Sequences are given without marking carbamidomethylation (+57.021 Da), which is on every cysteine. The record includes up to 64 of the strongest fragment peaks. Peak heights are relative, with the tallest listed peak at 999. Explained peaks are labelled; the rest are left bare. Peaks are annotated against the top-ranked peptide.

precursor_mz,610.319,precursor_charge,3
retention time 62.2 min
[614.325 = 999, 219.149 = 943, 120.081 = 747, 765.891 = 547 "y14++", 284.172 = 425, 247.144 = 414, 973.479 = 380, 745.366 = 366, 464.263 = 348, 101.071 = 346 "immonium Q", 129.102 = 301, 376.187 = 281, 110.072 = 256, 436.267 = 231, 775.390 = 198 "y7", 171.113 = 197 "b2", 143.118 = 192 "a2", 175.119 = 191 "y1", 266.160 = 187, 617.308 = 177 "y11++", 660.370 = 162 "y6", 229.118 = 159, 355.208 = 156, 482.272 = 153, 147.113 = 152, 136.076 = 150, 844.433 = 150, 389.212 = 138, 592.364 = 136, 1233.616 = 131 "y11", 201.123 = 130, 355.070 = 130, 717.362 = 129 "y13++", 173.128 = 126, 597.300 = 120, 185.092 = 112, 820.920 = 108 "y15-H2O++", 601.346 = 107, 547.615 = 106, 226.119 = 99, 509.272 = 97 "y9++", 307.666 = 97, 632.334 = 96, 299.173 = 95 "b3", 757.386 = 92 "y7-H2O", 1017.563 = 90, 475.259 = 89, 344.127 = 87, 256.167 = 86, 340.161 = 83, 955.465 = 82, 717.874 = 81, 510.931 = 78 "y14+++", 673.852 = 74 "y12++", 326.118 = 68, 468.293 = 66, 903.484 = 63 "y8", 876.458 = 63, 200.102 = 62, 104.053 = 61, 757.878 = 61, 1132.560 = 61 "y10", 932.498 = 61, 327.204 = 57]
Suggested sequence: VAQPSITDNKDGTVT(fo)VR
Posterior probability: 0.45
Also possible: VAQPSITDNKDGT(fo)VTVR 0.45; other 0.10
These differ only in where the modification sits.

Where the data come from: The sample material stems from Mus musculus. The sample: genotype: wild type; material: spleen; extract: integral membrane fraction (carbonate-extracted); time: adult. Proteolytic enzyme: trypsin.